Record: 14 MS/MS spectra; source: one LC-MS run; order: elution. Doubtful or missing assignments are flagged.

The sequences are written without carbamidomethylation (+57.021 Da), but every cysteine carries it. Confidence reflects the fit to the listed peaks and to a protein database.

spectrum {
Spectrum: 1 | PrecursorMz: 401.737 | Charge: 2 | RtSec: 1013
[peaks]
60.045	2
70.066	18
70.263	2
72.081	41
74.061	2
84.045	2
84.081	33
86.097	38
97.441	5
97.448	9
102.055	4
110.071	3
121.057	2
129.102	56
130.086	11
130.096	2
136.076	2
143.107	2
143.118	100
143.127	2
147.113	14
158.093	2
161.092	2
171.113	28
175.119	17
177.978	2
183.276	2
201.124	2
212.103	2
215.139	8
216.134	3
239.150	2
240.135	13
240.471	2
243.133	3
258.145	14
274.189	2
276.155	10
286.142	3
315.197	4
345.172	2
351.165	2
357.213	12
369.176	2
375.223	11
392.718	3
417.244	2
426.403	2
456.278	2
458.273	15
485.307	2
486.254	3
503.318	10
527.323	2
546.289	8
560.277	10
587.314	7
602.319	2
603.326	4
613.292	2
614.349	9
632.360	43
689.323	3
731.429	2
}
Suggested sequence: AVEKVEK [firm, 99%]
Modified residues: none; Formula: C35H63N9O12; Theoretical neutral mass: 801.4596 Da; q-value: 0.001; Protein's organism: Mus musculus
Peak identities: 72.081 [immonium V]; 84.045 [immonium E-H2O]; 84.081 [immonium K-NH3]; 102.055 [immonium E]; 129.102 [y1-H2O]; 130.086 [y1-NH3]; 143.118 [a2]; 147.113 [y1]; 171.113 [b2]; 258.145 [y2-H2O]; 276.155 [y2]; 357.213 [y3-H2O]; 375.223 [y3]; 456.278 [internal VEKV]; 485.307 [y4-H2O]; 486.254 [internal EKVE]; 503.318 [y4]; 527.323 [b5]; 614.349 [y5-H2O]; 632.360 [y5]; 731.429 [y6]

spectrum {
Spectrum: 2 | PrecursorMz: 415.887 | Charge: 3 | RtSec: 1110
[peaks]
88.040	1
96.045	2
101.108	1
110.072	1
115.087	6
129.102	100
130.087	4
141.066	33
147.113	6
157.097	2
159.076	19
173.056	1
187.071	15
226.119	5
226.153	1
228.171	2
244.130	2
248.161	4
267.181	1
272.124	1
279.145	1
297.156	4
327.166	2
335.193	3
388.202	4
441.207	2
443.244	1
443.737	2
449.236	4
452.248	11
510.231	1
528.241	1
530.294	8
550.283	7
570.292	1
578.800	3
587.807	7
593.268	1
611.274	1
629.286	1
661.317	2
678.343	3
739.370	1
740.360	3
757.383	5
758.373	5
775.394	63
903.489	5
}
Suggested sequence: ADGVKPQTNSTK [firm, 99%]
Modified residues: none; Formula: C51H88N16O20; Theoretical neutral mass: 1244.6361 Da; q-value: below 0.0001; Protein's organism: Mus musculus
Peak identities: 88.040 [immonium D]; 101.108 [immonium K]; 129.102 [y1-H2O]; 130.087 [y1-NH3]; 147.113 [y1]; 157.097 [internal GV]; 159.076 [a2]; 173.056 [internal DG]; 187.071 [b2]; 226.119 [internal PQ]; 226.153 [internal KP]; 228.171 [internal VK]; 248.161 [y2]; 272.124 [internal DGV]; 327.166 [internal PQT]; 335.193 [y3]; 388.202 [y7(2+)]; 441.207 [internal PQTN]; 443.244 [y8-H2O(2+)]; 443.737 [y8-NH3(2+)]; 449.236 [y4]; 452.248 [y8(2+)]; 528.241 [internal PQTNS]; 530.294 [y10(2+)]; 550.283 [y5]; 578.800 [y11-H2O(2+)]; 587.807 [y11(2+)]; 629.286 [internal PQTNST]; 661.317 [y6-NH3]; 678.343 [y6]; 757.383 [y7-H2O]; 758.373 [y7-NH3]; 775.394 [y7]; 903.489 [y8]

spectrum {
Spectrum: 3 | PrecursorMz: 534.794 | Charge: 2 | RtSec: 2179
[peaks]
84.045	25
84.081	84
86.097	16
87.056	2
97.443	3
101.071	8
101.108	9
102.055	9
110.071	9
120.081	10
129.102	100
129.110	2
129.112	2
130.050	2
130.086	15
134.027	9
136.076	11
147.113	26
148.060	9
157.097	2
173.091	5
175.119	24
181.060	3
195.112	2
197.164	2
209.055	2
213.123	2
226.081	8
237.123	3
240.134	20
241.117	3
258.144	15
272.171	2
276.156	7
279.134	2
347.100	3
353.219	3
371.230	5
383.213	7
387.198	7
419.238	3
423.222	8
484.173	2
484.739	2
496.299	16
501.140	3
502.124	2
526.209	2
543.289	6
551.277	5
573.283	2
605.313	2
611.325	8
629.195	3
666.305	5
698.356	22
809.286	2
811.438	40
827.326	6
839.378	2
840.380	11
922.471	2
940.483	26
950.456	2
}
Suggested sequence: KELSDIAHR [firm, 99%]
Modified residues: none; Formula: C45H77N15O15; Theoretical neutral mass: 1067.5724 Da; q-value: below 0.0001
Peak identities: 84.045 [immonium E-H2O]; 84.081 [immonium K-NH3]; 86.097 [immonium L/I]; 101.108 [a1]; 102.055 [immonium E]; 110.071 [immonium H]; 129.112 [immonium R]; 175.119 [y1]; 240.134 [b2-H2O]; 241.117 [b2-NH3]; 258.144 [b2]; 353.219 [b3-H2O]; 371.230 [b3]; 383.213 [y3]; 496.299 [y4]; 573.283 [b5]; 611.325 [y5]; 698.356 [y6]; 811.438 [y7]; 922.471 [y8-H2O]; 940.483 [y8]

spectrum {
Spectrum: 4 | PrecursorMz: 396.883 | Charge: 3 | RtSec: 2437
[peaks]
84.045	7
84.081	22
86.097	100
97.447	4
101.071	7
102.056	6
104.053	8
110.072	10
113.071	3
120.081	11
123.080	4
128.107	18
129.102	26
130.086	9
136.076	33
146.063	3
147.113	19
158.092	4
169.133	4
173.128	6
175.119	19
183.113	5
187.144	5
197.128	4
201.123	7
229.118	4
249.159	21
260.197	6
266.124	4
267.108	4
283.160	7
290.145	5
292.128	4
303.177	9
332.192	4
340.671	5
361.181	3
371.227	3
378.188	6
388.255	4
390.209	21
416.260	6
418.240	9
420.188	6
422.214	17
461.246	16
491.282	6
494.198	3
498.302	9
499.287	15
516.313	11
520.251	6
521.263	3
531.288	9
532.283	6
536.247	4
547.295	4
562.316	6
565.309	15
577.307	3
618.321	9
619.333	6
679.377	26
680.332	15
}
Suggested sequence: GKDVLGSAASGAR [good, 90%]
Modified residues: none; Formula: C48H85N17O18; Theoretical neutral mass: 1187.6258 Da; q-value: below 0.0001; Protein's organism: Mus musculus
Peak identities: 84.081 [immonium K-NH3]; 86.097 [immonium L/I]; 158.092 [y1-NH3]; 175.119 [y1]; 303.177 [y3]; 390.209 [y4]; 461.246 [y5]; 532.283 [y6]

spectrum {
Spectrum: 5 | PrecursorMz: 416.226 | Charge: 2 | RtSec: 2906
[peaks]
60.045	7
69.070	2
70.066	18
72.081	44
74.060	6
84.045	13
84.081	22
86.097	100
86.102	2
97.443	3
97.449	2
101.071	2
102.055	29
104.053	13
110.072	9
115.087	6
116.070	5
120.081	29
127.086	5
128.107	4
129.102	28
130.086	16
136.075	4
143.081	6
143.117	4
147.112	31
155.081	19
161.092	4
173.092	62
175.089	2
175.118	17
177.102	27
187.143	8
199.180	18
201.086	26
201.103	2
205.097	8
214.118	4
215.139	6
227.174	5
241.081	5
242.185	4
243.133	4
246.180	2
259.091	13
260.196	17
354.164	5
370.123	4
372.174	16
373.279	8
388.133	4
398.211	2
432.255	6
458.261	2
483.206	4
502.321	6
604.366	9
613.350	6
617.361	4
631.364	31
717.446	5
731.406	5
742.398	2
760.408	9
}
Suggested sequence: AEEELIK [firm, 99%]
Modified residues: none; Formula: C36H62N8O14; Theoretical neutral mass: 830.4385 Da; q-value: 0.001
Peak identities: 84.045 [immonium E-H2O]; 84.081 [immonium K-NH3]; 86.097 [immonium L/I]; 102.055 [immonium E]; 129.102 [y1-H2O]; 130.086 [y1-NH3]; 147.112 [y1]; 173.092 [a2]; 201.086 [b2]; 242.185 [y2-H2O]; 260.196 [y2]; 354.164 [internal EEL-H2O]; 370.123 [internal EEE-H2O]; 372.174 [internal EEL]; 373.279 [y3]; 388.133 [internal EEE]; 502.321 [y4]; 613.350 [y5-H2O]; 631.364 [y5]; 742.398 [y6-H2O]; 760.408 [y6]

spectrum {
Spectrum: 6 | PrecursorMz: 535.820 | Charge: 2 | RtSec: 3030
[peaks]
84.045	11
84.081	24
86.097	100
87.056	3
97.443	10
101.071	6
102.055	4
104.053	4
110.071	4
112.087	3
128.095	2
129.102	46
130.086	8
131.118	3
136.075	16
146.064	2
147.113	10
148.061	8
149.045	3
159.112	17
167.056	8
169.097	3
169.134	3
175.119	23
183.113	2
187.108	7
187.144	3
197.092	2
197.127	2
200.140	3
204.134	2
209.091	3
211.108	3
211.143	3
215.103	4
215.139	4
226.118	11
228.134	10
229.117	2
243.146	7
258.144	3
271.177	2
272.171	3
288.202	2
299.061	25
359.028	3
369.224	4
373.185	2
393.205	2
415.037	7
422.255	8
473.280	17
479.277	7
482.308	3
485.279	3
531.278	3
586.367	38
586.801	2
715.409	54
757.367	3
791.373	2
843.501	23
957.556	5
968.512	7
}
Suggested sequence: INKELANIR [firm, 99%]
Modified residues: none; Formula: C46H83N15O14; Theoretical neutral mass: 1069.6244 Da; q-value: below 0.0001
Peak identities: 84.045 [immonium E-H2O]; 84.081 [immonium K-NH3]; 86.097 [immonium L/I]; 87.056 [immonium N]; 102.055 [immonium E]; 112.087 [immonium R-NH3]; 175.119 [y1]; 200.140 [a2]; 211.108 [b2-NH3]; 228.134 [b2]; 243.146 [internal NK]; 258.144 [internal KE]; 271.177 [y2-NH3]; 288.202 [y2]; 422.255 [y7(2+)]; 473.280 [y4]; 479.277 [y8(2+)]; 586.367 [y5]; 715.409 [y6]; 843.501 [y7]; 957.556 [y8]

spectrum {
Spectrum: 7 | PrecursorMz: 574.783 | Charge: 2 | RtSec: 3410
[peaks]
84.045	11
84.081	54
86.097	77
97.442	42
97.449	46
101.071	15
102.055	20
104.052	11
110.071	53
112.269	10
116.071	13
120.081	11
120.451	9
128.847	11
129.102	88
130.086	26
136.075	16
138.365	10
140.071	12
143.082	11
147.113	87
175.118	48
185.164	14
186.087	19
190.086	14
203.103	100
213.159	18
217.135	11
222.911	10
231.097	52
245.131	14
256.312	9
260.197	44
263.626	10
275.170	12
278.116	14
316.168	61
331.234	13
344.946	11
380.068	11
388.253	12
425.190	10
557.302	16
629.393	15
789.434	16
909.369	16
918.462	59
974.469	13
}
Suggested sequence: TEECQLQLK [firm, 99%]
Modified residues: only the fixed ones; Formula: C47H81N13O18S; Theoretical neutral mass: 1147.5543 Da; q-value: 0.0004; Protein's organism: Mus musculus
Peak identities: 84.045 [immonium E-H2O]; 84.081 [immonium K-NH3]; 86.097 [immonium L/I]; 101.071 [immonium Q]; 102.055 [immonium E]; 129.102 [y1-H2O]; 130.086 [y1-NH3]; 147.113 [y1]; 203.103 [a2]; 231.097 [b2]; 260.197 [y2]; 388.253 [y3]; 629.393 [y5]; 789.434 [y6]; 918.462 [y7]

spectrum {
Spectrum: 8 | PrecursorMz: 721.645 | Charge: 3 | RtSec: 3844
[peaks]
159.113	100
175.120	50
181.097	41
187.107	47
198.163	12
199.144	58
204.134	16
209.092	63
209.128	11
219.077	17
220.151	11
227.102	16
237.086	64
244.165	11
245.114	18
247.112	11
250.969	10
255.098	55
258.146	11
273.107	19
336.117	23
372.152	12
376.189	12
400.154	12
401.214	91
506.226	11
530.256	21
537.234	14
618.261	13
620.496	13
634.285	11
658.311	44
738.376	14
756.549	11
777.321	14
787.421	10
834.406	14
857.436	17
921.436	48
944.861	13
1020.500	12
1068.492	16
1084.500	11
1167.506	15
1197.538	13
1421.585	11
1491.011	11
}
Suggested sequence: SVASNQSEM[Oxidation]EYSSLQDM[Oxidation]PK [good, 90%]
Modified residues: oxidation on M9 and oxidation on M17; Formula: C87H139N23O37S2; Theoretical neutral mass: 2161.9144 Da; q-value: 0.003; Protein's organism: Mus musculus
Peak identities: 159.113 [a2]; 187.107 [b2]; 244.165 [y2]; 258.146 [b3]; 506.226 [y4]; 634.285 [y5]; 834.406 [y7]; 857.436 [y8-CH4SO]; 921.436 [y8]; 1020.500 [y9-CH4SO]; 1084.500 [y9]

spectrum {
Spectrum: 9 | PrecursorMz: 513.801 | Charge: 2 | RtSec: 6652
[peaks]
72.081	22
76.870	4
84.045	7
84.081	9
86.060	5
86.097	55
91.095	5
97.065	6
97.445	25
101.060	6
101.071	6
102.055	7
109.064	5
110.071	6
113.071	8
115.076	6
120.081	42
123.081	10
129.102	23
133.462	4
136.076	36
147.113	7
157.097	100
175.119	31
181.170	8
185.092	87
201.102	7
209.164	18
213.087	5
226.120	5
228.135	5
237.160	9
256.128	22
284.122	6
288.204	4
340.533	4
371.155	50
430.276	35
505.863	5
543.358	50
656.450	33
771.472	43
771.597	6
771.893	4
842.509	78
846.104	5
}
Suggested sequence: SPAARRAAAR [fair, 75%]
Peak identities: 157.097 [a2]; 175.119 [y1]; 185.092 [b2]; 228.135 [a3]; 256.128 [b3]; 771.472 [y7]; 842.509 [y8]

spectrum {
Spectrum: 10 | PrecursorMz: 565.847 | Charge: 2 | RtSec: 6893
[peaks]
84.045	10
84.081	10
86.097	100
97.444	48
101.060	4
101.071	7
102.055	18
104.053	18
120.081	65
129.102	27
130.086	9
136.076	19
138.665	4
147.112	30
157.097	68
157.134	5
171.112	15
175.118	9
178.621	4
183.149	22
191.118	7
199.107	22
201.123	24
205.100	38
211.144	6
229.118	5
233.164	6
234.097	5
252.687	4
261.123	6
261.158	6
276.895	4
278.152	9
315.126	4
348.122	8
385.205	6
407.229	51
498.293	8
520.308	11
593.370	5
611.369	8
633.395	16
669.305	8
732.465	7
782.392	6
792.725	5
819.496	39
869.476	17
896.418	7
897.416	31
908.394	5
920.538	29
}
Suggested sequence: LPTSVLLPYK [firm, 99%]
Modified residues: none; Formula: C55H91N11O14; Theoretical neutral mass: 1129.6747 Da; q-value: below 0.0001; Protein's organism: Mus musculus
Peak identities: 84.081 [immonium K-NH3]; 86.097 [immonium L/I]; 129.102 [y1-H2O]; 130.086 [y1-NH3]; 136.076 [immonium Y]; 147.112 [y1]; 183.149 [a2]; 211.144 [b2]; 385.205 [internal PTSV]; 407.229 [y3]; 498.293 [b5]; 520.308 [y4]; 593.370 [b6-H2O]; 611.369 [b6]; 633.395 [y5]; 732.465 [y6]; 819.496 [y7]; 920.538 [y8]

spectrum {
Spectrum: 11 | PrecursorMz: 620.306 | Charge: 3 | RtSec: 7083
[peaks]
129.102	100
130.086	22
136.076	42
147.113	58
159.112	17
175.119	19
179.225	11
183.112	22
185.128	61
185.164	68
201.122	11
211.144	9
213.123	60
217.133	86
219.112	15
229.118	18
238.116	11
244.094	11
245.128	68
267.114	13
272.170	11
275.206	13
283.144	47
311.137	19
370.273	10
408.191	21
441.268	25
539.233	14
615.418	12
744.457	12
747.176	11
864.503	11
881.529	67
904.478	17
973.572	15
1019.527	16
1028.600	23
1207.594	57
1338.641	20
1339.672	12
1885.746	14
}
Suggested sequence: IPFYMSTDCENLLKK [firm, 99%]
Modified residues: only the fixed ones; Formula: C83H131N19O25S2; Theoretical neutral mass: 1857.9005 Da; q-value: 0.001
Peak identities: 129.102 [y1-H2O]; 130.086 [y1-NH3]; 136.076 [immonium Y]; 147.113 [y1]; 211.144 [b2]; 275.206 [y2]; 408.191 [internal PFY]; 539.233 [internal PFYM]; 615.418 [y5]; 744.457 [y6]; 904.478 [y7]; 1019.527 [y8]; 1207.594 [y10]; 1338.641 [y11]

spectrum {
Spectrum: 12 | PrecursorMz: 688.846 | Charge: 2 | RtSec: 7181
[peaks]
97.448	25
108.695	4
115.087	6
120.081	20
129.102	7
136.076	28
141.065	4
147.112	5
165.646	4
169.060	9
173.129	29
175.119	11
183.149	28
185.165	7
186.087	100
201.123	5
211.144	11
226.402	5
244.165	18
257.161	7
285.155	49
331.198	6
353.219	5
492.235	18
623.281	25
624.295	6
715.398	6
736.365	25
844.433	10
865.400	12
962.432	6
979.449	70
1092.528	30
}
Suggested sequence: ANVINEIMSTER [firm, 99%]
Modified residues: none; Formula: C56H97N17O21S; Theoretical neutral mass: 1375.6766 Da; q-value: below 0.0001; Protein's organism: Mus musculus
Peak identities: 169.060 [b2-NH3]; 175.119 [y1]; 186.087 [b2]; 257.161 [a3]; 285.155 [b3]; 492.235 [y4]; 623.281 [y5]; 624.295 [b6-NH3]; 736.365 [y6]; 865.400 [y7]; 979.449 [y8]; 1092.528 [y9]

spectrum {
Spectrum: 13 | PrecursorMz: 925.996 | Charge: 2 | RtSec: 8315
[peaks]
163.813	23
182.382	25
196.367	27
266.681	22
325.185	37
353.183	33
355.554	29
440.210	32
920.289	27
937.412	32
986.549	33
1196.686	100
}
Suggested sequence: [Gln->pyro-Glu]-QGAISSQPLPLSALGATEK [tentative, 60%]
Peak identities: 325.185 [a4]; 353.183 [b4]; 440.210 [b5]; 986.549 [y10]; 1196.686 [y12]

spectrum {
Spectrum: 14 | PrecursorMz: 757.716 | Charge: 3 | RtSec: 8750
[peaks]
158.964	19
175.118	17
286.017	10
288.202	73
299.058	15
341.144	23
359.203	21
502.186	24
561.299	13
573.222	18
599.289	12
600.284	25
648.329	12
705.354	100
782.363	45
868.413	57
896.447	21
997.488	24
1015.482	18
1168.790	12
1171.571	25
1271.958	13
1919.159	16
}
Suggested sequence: FSELLAPQDVGVFYGSTTPSR [good, 90%]
Modified residues: none; Formula: C103H155N25O33; Theoretical neutral mass: 2270.1219 Da; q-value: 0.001; Protein's organism: Mus musculus
Peak identities: 175.118 [y1]; 341.144 [internal PQD]; 359.203 [y3]; 561.299 [y5]; 648.329 [y6]; 705.354 [y7]; 868.413 [y8]; 1015.482 [y9]; 1171.571 [y11]

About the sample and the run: Organism: Mus musculus. Whole brain lysate pretreated with GDP or GTPγS; anti-Gαo or control IgG crosslinked-bead IP; short SDS-PAGE gel plug, in-gel trypsin digestion; nanoACQUITY UPLC C18, Q Exactive Plus DDA HCD. Sample conditions: material: whole brain lysate immunoprecipitate; treatment: control IgG IP; extract: gel plug in-gel tryptic digest. The protease used was trypsin. Recorded with HCD fragmentation (instrument: Q Exactive Plus).